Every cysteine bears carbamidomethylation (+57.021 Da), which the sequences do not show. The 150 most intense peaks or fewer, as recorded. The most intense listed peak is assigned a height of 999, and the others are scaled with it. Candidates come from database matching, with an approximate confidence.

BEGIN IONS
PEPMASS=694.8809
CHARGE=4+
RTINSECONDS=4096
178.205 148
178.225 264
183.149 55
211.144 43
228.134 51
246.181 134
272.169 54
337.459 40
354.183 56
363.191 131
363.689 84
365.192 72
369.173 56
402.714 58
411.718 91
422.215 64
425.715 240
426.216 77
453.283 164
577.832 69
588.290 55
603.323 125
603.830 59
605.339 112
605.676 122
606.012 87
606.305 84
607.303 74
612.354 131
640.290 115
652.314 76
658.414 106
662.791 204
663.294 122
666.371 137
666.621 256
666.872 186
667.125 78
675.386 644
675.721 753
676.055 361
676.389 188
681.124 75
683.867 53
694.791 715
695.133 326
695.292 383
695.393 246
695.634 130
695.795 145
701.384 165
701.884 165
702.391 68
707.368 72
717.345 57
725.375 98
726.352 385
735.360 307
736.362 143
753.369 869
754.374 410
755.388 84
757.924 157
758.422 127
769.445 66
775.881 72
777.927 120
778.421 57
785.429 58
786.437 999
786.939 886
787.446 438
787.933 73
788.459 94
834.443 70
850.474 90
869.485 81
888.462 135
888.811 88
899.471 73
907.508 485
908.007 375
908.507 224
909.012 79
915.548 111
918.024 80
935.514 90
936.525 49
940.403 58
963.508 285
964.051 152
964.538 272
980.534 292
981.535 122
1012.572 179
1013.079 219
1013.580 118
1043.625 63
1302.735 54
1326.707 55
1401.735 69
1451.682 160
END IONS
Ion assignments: 183.149 int. PL-CO, 211.144 int. PL, 228.134 b3, 246.181 y2, 365.192 b4, 422.215 b5, 425.715 b9²⁺, 426.216 b9²⁺ 13C, 453.283 int. PLK[GG], 577.832 y10-NH3²⁺, 588.290 b7-H2O, 603.323 b11²⁺, 603.830 b11²⁺ 13C, 605.339 y15³⁺, 605.676 y15³⁺ 13C, 606.012 y15³⁺ 13C2, 606.305 b7, 658.414 y6, 675.386 y17³⁺, 675.721 y17³⁺ 13C, 676.055 y17³⁺ 13C2, 676.389 y17³⁺ 13C3, 701.384 y12²⁺, 701.884 y12²⁺ 13C, 702.391 y12²⁺ 13C2, 725.375 a8, 735.360 b8-H2O, 736.362 b8-H2O 13C, 753.369 b8, 754.374 b8 13C, 757.924 y13²⁺, 758.422 y13²⁺ 13C, 769.445 y7-H2O, 777.927 y14-NH3²⁺, 786.437 y14²⁺, 786.939 y14²⁺ 13C, 787.446 y14²⁺ 13C2, 850.474 y22³⁺, 869.485 y23³⁺, 907.508 y15²⁺, 908.007 y15²⁺ 13C, 908.507 y15²⁺ 13C2, 909.012 y15²⁺ 13C3, 915.548 y8, 935.514 a10, 936.525 a10 13C, 963.508 b10, 964.051 y16²⁺, 1012.572 y17²⁺, 1013.079 y17²⁺ 13C, 1013.580 y17²⁺ 13C2, 1043.625 y9
Peptide: LGGHGPSFPLK[GG]GITEQQKEGLEIVK
Estimated confidence: firm, 99%
PTMs: a diglycine remnant of ubiquitin on K11; Calculated mass: 2775.4919 Da; Species: Homo sapiens

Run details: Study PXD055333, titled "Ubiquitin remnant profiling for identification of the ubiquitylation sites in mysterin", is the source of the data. Species: Homo sapiens. Sample conditions: strain: HEK293T; material: cells; genotype: mysterin RING finger and ATPase mutant (H4014N/K2426A/K2775A) overexpression; extract: K-ε-GG ubiquitin remnant peptide enrichment. The peptides result from digestion with trypsin. Instrument: Orbitrap Fusion Lumos (fragmentation by HCD).